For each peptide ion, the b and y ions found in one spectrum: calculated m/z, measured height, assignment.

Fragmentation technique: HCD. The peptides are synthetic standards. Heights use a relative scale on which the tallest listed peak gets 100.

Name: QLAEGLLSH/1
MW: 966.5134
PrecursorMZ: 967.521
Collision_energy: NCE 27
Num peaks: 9
156.077 27 y1
243.109 32 y2
313.187 5 b3
356.193 50 y3
442.230 79 b4
526.298 16 y5
612.335 100 b6
725.419 29 b7
812.451 12 b8

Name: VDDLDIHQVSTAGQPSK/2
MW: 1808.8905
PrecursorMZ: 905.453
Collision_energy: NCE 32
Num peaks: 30
147.113 32 y1
215.103 5 b2
234.145 85 y2
330.130 23 b3
331.198 100 y3
443.214 8 b4
516.278 11 y5
558.241 33 b5
570.294 27 y11²⁺
587.315 12 y6
626.836 5 y12²⁺
671.325 8 b6
684.349 4 y13²⁺
688.362 6 y7
740.891 5 y14²⁺
775.394 25 y8
798.405 9 y15²⁺
808.384 21 b7
855.918 4 y16²⁺
874.463 24 y9
936.442 28 b8
1002.521 23 y10
1035.510 22 b9
1122.543 10 b10
1139.580 32 y11
1252.664 5 y12
1294.627 4 b12
1351.649 4 b13
1367.691 8 y13
1479.707 16 b14

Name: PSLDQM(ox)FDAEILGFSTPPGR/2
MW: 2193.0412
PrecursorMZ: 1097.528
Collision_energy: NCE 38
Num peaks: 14
175.119 47 y1
185.092 49 b2
329.193 20 y3
413.203 41 b4
426.246 100 y4
527.294 16 y5
541.262 15 b5
614.326 20 y6
761.394 12 y7
818.416 20 y8
931.500 37 y9
1173.626 15 y11
1244.663 27 y12
1359.690 19 y13

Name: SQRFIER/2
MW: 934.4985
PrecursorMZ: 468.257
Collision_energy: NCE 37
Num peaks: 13
175.119 100 y1
216.098 22 b2
260.137 1 b4²⁺
282.661 1 y4²⁺
304.162 18 y2
360.711 5 y5²⁺
372.199 25 b3
417.246 23 y3
424.741 5 y6²⁺
519.267 22 b4
564.314 58 y4
632.352 19 b5
761.394 25 b6

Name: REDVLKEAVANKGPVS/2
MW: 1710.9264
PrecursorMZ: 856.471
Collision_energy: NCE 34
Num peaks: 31
205.118 9 y2
286.151 15 b2
302.171 54 y3
359.193 35 y4
401.178 100 b3
471.256 23 b8²⁺
487.287 59 y5
500.246 36 b4
520.790 9 b9²⁺
550.309 6 y11²⁺
556.309 16 b10²⁺
601.330 20 y6
613.330 93 b5
672.367 22 y7
677.378 86 b12²⁺
705.889 98 b13²⁺
741.425 62 b6
754.415 31 b14²⁺
771.436 5 y8
803.949 74 b15²⁺
842.473 19 y9
870.468 41 b7
941.505 39 b8
971.516 4 y10
1040.573 60 b9
1099.611 5 y11
1111.611 52 b10
1225.654 65 b11
1311.763 4 y13
1353.749 53 b12
1410.770 31 b13

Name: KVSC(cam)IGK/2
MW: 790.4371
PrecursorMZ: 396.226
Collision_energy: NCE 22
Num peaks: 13
147.113 59 y1
204.134 19 y2
228.171 6 b2
238.120 1 b4²⁺
294.662 16 b5²⁺
317.218 7 y3
323.173 28 b6²⁺
475.233 41 b4
477.249 4 y4
564.281 100 y5
588.317 26 b5
645.339 56 b6
663.349 97 y6

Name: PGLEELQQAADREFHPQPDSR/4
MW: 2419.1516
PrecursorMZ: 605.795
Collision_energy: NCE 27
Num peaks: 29
155.081 35 b2
175.119 8 y1
237.619 2 y4²⁺
262.151 98 y2
268.166 24 b3
350.175 100 y6²⁺
397.208 12 b4
418.704 3 y7²⁺
423.543 10 y10³⁺
474.231 42 y4
492.238 20 y8²⁺
509.243 3 y13³⁺
526.251 7 b5
551.929 3 y14³⁺
574.613 6 b15³⁺
594.615 8 y15³⁺
602.289 21 y5
632.310 17 y16³⁺
634.810 4 y10²⁺
639.335 7 b6
649.650 25 b17³⁺
675.324 30 y17³⁺
699.342 23 y6
718.338 43 y18³⁺
719.352 30 b13²⁺
720.343 78 b19³⁺
756.033 29 y19³⁺
775.040 57 y20³⁺
861.416 40 b15²⁺

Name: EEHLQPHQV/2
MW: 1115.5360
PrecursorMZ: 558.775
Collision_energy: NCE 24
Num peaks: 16
246.145 26 y2
259.092 4 b2
383.204 12 y3
396.151 32 b3
429.733 92 y7²⁺
436.206 6 b7²⁺
480.257 85 y4
494.254 19 y8²⁺
500.236 100 b8²⁺
509.235 54 b4
608.315 31 y5
637.294 69 b5
721.399 27 y6
734.347 2 b6
858.458 11 y7
871.406 37 b7

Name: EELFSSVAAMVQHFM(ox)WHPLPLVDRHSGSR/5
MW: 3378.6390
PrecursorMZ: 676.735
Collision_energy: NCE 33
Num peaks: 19
175.119 37 y1
259.092 84 b2
319.172 4 y3
350.186 28 y6²⁺
372.177 23 b3
562.302 34 y10²⁺
618.844 7 y11²⁺
650.997 12 y16³⁺
667.370 100 y12²⁺
696.683 27 y17³⁺
735.900 13 y13²⁺
772.392 30 y19³⁺
828.940 13 y14²⁺
839.751 34 y21³⁺
863.415 56 b8
863.430 56 y22³⁺
896.453 16 y23³⁺
925.464 13 y24³⁺
975.991 11 y16²⁺

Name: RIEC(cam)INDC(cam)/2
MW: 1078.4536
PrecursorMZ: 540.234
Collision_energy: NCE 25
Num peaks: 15
179.048 70 y1
270.192 12 b2
280.136 5 b4²⁺
294.075 76 y2
336.679 7 b5²⁺
399.235 37 b3
408.118 33 y3
451.213 23 b7²⁺
521.202 5 y4
559.266 46 b4
672.350 100 b5
681.233 5 y5
786.393 92 b6
810.276 4 y6
901.420 88 b7

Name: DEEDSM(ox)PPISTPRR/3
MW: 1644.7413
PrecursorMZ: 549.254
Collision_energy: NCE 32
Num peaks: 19
175.119 9 y1
245.077 44 b2
308.680 2 y5²⁺
365.222 1 y6²⁺
374.119 5 b3
413.748 13 y7²⁺
428.273 2 y3
462.275 100 y8²⁺
489.146 2 b4
529.320 1 y4
535.792 13 y9²⁺
576.178 2 b5
579.308 49 y10²⁺
616.353 3 y5
636.822 42 y11²⁺
701.343 57 y12²⁺
765.865 1 y13²⁺
826.489 5 y7
923.542 6 y8

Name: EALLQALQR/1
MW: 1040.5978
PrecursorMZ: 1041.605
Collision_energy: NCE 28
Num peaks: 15
175.119 100 y1
201.087 7 b2
303.178 13 y2
314.171 35 b3
416.262 12 y3
427.255 22 b4
487.299 20 y4
555.314 29 b5
615.357 10 y5
626.351 84 b6
728.441 10 y6
739.435 41 b7
841.525 8 y7
867.493 20 b8
912.562 87 y8